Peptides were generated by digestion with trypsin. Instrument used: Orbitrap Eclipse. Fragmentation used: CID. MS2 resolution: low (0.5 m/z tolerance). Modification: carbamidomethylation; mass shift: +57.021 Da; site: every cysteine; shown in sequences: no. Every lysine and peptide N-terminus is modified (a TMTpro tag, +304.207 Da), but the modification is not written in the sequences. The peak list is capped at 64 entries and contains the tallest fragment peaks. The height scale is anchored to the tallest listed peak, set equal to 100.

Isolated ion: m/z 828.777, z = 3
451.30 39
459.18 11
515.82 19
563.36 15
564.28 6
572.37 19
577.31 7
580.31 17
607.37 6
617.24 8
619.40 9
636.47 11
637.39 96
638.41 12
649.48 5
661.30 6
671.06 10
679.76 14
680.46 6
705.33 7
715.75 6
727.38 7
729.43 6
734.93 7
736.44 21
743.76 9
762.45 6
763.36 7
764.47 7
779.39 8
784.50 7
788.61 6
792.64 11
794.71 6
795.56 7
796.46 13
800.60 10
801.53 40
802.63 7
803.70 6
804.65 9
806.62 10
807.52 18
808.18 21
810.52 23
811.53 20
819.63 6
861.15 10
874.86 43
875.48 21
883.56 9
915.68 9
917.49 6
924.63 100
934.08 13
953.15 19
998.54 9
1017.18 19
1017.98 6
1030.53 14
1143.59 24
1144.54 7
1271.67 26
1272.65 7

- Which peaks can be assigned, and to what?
  451.30 is y1 +K | 580.31 is y2 +E | 637.39 is y3 +G | 736.44 is y4 +V | 883.56 is y5 +F | 998.54 is y6 +D | 607.37 is y8(2+) +SQ | 784.50 is y11(2+) +LLQ | 917.49 is b5 | 1030.53 is b6 +L | 1143.59 is b7 +L | 1271.67 is b8 +Q | 636.47 is b8(2+) | 679.76 is b9(2+) +S | 743.76 is b10(2+) +Q | 801.53 is b11(2+) +D | 874.86 is b12(2+) +F | 924.63 is b13(2+) +V | 953.15 is b14(2+) +G | 619.40 is y3-H2O | 734.93 is b10-H2O(2+) | 915.68 is b13-H2O(2+) | 563.36 is b2 or y2-NH3 | 671.06 is b9-H2O(2+) or y9(2+) | 638.41 is y3 isotope | 1144.54 is b7 isotope | 1272.65 is b8 isotope

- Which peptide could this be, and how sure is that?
  EEPQELLQSQDFVGEK
Match probability: 99%
Next best: none

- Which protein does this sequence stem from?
  Arginyl-tRNA--protein transferase 1 (ATE1, O95260), residues 161 to 176.

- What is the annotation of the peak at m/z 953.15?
  At m/z 953.15 the ion is b14(2+), which denotes the first 14 residues (EEPQELLQSQDFVG), charge 2+.